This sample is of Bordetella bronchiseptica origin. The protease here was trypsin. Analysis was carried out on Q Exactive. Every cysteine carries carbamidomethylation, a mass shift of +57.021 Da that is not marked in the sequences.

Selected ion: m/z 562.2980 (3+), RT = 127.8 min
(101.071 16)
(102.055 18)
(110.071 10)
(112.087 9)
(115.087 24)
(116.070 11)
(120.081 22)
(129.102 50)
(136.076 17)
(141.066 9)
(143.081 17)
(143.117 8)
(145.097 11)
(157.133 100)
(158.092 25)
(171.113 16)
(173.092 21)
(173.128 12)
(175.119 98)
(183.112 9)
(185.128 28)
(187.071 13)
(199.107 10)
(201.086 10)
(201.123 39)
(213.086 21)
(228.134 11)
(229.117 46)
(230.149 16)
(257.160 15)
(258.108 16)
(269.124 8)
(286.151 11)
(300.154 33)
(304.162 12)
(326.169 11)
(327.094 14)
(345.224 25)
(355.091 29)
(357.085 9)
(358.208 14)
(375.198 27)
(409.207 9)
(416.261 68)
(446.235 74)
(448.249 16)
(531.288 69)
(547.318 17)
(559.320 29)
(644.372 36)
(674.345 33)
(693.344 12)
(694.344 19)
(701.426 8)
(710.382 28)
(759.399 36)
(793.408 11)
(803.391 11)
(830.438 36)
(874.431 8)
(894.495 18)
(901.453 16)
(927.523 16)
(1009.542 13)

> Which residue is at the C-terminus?
R (arginine).

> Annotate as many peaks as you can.
175.119 is y1, 345.224 is y3, 416.261 is y4, 531.288 is y5, 644.372 is y6, 759.399 is y7, 830.438 is y8, 230.149 is b2, 358.208 is b3, 228.134 is b4^2, 158.092 is y1-17, 257.160 is y2-17, 258.108 is int. AAD, 300.154 is int. ADL, 326.169 is int. PDL, 101.071 is imm. Q, 112.087 is imm. R-17

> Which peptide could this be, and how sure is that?
#1 TKQPDLTAADLDAAVR: 99%

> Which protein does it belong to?
Large ribosomal subunit protein uL11 (rplK, Q7WRE3), residues 112 to 127.

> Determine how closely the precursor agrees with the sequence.
Computed m/z 562.3003, giving -4.1 ppm error.